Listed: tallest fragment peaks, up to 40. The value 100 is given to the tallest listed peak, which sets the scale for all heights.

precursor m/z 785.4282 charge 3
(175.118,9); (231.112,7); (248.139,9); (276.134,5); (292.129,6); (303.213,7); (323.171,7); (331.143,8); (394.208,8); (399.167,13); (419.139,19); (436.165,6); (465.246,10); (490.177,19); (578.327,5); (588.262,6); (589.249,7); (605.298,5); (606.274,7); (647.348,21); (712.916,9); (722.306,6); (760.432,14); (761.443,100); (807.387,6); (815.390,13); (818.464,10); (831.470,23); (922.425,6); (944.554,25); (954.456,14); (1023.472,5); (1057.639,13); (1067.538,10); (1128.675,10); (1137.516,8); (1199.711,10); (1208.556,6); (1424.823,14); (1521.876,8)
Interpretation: QFC[Carbamidomethyl]AVINPPQAAILAIGSAEKR
Match probability: 99%
Elemental formula: C104H172N30O30S
Theoretical neutral mass: 2353.2576 Da
Mass error: +2.2 ppm
Share of listed intensity explained: 81%
Precursor neutral mass: 2353.263 Da
Matched peaks: 175.118 (y1), 248.139 (a2), 276.134 (b2), 303.213 (y2), 323.171 (internal-PPQ), 331.143 (internal-C[Carbamidomethyl]AV), 394.208 (internal-PPQA), 419.139 (b3-NH3), 436.165 (b3), 465.246 (internal-PPQAA), 490.177 (b4-NH3), 578.327 (internal-PPQAAI), 588.262 (b5-H2O), 589.249 (b5-NH3), 606.274 (b5), 647.348 (y6), 712.916 (y14++), 760.432 (y7), 761.443 (y15++), 815.390 (b7-H2O), 818.464 (y16++), 831.470 (y8), 944.554 (y9), 1057.639 (y10), 1128.675 (y11), 1199.711 (y12), 1424.823 (y14), 1521.876 (y15)

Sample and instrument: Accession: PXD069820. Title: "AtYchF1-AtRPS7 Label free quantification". Origin (species): Arabidopsis thaliana. Recorded for this sample: material: whole seedlings; time: 11 days old. Protein cleavage by trypsin. How were the spectra acquired? On Orbitrap Fusion Lumos, using HCD.